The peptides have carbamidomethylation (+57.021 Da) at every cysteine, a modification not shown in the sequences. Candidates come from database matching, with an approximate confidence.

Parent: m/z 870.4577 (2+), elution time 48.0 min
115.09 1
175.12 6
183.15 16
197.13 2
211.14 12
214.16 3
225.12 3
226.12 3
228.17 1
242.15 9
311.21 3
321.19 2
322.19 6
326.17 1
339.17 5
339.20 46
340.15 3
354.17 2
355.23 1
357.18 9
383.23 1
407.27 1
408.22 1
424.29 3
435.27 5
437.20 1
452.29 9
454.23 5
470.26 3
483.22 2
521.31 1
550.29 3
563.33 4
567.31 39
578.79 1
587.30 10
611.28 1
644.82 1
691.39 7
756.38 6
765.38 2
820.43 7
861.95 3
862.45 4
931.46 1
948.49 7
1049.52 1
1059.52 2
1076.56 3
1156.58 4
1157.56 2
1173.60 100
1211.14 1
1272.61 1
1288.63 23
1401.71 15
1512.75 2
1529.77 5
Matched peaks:
| m/z | ion |
|---|---|
| 175.12 | y1 |
| 322.19 | y2 |
| 435.27 | y3 |
| 563.33 | y4 |
| 691.39 | y5 |
| 820.43 | y6 |
| 948.49 | y7 |
| 1076.56 | y8 |
| 1173.60 | y9 |
| 587.30 | y9++ |
| 1288.63 | y10 |
| 644.82 | y10++ |
| 1401.71 | y11 |
| 1529.77 | y12 |
| 765.38 | y12++ |
| 211.14 | b2 |
| 339.20 | b3 |
| 452.29 | b4 |
| 567.31 | b5 |
| 1049.52 | b9 |
| 931.46 | y7-NH3 |
| 1059.52 | y8-NH3 |
| 1156.58 | y9-NH3 |
| 578.79 | y9-NH3++ |
| 1512.75 | y12-NH3 |
| 756.38 | y12-H2O++ |
| 321.19 | b3-H2O |
| 550.29 | b5-NH3 |
| 183.15 | a2 |
| 311.21 | a3 |
| 424.29 | a4 |
| 861.95 | p-NH3++ |
| 214.16 | LQ-CO internal |
| 226.12 | PQ internal |
| 242.15 | LQ internal |
| 326.17 | LDP internal |
| 354.17 | PQQ internal |
| 355.23 | LQL internal |
| 357.18 | QLD internal |
| 454.23 | QLDP internal |
| 470.26 | LQLD internal |
| 483.22 | PQQE internal |
| 611.28 | PQQEQ internal |
| 862.45 | p-NH3++ iso1 |
Candidate: PLQLDPQQEQQLFR, 0.99
Theoretical neutral mass: 1738.9002 Da | Error: +0.4 ppm | Matched intensity: 94% | Protein: GAS2-like protein 1 (GAS2L1, Q99501) | Species: Homo sapiens | Precursor neutral mass: 1738.901 Da

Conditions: The sample analysed here came from Homo sapiens. Fragment ions were generated by HCD.